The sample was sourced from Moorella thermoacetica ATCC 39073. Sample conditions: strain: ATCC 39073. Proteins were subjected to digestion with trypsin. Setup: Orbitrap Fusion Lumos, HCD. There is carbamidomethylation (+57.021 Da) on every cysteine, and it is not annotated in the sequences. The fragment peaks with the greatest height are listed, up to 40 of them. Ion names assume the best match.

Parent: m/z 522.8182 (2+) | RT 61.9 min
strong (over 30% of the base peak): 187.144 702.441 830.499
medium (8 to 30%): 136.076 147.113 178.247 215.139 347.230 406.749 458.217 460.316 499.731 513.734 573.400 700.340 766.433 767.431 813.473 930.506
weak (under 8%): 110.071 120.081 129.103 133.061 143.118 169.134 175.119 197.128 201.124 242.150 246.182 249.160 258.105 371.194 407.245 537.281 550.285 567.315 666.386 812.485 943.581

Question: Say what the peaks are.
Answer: y1 at 147.113; y2 at 246.182; y3 at 347.230; y4 at 460.316; y5 at 573.400; y6 at 702.441; y7 at 830.499; y8 at 943.581; b2 at 215.139; y1-H2O at 129.103; y7-H2O at 812.485; y7-NH3 at 813.473; y7-H2O²⁺ at 406.749; y7-NH3²⁺ at 407.245; b2-H2O at 197.128; b5-H2O at 567.315; a2 at 187.144; int(TV) at 201.124; int(LQ) at 242.150; int(LQE) at 371.194

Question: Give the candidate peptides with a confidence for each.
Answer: TLQEILTVK
How sure: 99%

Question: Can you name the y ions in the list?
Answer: y1, y2, y3, y4, y5, y6, y7 and y8.